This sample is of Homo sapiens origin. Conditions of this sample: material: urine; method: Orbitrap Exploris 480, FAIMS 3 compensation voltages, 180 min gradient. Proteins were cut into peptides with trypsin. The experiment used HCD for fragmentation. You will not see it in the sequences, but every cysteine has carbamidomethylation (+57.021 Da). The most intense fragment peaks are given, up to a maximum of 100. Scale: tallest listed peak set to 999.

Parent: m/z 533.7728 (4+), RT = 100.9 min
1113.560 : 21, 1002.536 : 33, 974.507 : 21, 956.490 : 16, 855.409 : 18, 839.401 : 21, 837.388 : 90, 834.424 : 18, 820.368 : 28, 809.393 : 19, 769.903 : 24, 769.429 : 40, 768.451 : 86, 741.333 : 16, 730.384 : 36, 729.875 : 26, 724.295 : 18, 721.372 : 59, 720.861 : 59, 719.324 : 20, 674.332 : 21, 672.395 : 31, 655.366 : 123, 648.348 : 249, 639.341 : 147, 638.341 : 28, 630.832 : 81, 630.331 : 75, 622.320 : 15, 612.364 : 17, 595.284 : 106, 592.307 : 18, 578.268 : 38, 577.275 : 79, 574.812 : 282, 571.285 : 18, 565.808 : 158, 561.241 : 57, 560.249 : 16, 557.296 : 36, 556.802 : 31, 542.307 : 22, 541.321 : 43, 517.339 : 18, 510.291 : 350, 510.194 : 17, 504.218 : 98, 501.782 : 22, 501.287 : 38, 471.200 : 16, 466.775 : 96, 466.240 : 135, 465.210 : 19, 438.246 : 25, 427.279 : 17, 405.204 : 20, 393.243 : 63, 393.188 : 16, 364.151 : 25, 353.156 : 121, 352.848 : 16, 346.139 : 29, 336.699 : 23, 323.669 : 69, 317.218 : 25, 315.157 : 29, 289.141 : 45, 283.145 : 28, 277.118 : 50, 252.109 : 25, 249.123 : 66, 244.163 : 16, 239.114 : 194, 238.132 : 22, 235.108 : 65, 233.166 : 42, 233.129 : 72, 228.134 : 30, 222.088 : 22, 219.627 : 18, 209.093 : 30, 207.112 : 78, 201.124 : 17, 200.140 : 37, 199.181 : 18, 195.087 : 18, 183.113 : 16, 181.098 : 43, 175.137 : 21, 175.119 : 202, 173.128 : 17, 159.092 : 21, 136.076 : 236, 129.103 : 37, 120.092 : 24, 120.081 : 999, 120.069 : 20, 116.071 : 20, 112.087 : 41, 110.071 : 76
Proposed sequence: THNLE[Dehydrated]PYFESFINNLRR - 45%; THNLEPYFE[Dehydrated]SFINNLRR - 35%; THNLEPYFES[Dehydrated]FINNLRR - 5%
Localization is not certain.
Protein match: Keratin, type II cytoskeletal 1 (KRT1, P04264); Position in protein: 224-240; Organism: Homo sapiens; Precursor neutral mass: 2131.062 Da
Fragment annotation, assuming the first: 175.119 y1, 672.395 y5, 336.699 y5^2+, 393.243 y6^2+, 466.775 y7^2+, 510.291 y8^2+, 574.812 y9^2+, 648.348 y10^2+, 729.875 y11^2+, 239.114 b2, 353.156 b3, 466.240 b4, 577.275 b5, 289.141 b5^2+, 674.332 b6, 837.388 b7, 427.279 y3-NH3, 541.321 y4-NH3, 655.366 y5-NH3, 768.451 y6-NH3, 1002.536 y8-NH3, 501.287 y8-H2O^2+, 501.782 y8-NH3^2+, 565.808 y9-H2O^2+, 639.341 y10-H2O^2+, 721.372 y11-NH3^2+, 560.249 b5-NH3, 820.368 b7-NH3, 438.246 a4, 809.393 a7, 181.098 E[Dehydrated]P-CO internal, 200.140 NL-CO internal, 207.112 SF-CO internal, 209.093 E[Dehydrated]P internal, 228.134 NL internal, 235.108 SF internal, 249.123 FE-CO internal, 252.109 HN internal, 277.118 FE internal, 346.139 FES-H2O internal, 364.151 FES internal, 110.071 imm(H), 112.087 imm(R-NH3), 120.081 imm(F), 136.076 imm(Y)